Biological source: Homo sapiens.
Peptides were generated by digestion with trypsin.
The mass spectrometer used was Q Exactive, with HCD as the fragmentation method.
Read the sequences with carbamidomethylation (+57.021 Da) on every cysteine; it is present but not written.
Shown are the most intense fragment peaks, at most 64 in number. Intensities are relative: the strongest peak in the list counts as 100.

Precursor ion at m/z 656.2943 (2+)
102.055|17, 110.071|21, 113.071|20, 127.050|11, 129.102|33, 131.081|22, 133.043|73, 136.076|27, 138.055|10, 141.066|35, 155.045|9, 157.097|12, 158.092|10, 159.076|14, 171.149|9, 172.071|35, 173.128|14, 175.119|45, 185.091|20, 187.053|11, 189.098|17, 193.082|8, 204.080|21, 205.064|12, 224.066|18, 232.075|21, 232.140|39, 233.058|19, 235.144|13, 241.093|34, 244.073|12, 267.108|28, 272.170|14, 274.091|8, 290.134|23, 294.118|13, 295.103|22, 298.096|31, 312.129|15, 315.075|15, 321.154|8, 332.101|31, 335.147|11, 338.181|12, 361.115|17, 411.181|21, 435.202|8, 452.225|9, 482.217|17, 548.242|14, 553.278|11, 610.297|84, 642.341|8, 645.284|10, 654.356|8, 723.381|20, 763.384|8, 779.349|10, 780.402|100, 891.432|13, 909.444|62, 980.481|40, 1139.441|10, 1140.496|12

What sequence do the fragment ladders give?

The precursor ion at m/z 656.2943 carries charge 2+, so its neutral mass is 1310.574 Da.

For the y series, read from the C-terminus and start from water plus a proton (19.018):
y1 175.119: +156.101 = R
y2 338.181: +163.062 = Y
y3 452.225: +114.044 = N
y4 553.278: +101.053 = T
y5 610.297: +57.019 = G
y6 723.381: +113.084 = L/I
y7 780.402: +57.021 = G
y8 909.444: +129.042 = E
y9 980.481: +71.037 = A
y10 1140.496: +160.015 = C(+57.02)
End of the y ladder to MH+: 171.09 = an open gap

The b series is read from the N-terminus and starts from a proton (1.007):
b2 172.071: +171.064 = a gap that could be G + N
b3 332.101: +160.030 = C(+57.02)

Together the steps give [171.064]CAEGLGTNYR, with each open stretch written as its mass. Read L as L or I.

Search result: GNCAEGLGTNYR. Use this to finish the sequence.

171.064 = GN (calculated 171.064)
The peptide's calculated mass is 1310.567 Da.

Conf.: near certain
Identified fragments: {"y1": 175.119, "y2": 338.181, "y3": 452.225, "y4": 553.278, "y5": 610.297, "y6": 723.381, "y7": 780.402, "y8": 909.444, "y9": 980.481, "y10": 1140.496, "b2": 172.071, "b3": 332.101, "y1-NH3": 158.092, "y2-NH3": 321.154, "y3-NH3": 435.202, "y7-NH3": 763.384, "y8-H2O": 891.432, "b2-NH3": 155.045, "b3-NH3": 315.075, "internal GT-CO": 131.081, "internal GT-H2O": 141.066, "internal GT": 159.076, "internal CA-CO": 204.080, "internal CA": 232.075, "internal CAE": 361.115, "imm E": 102.055, "imm C(cam)": 133.043, "imm Y": 136.076}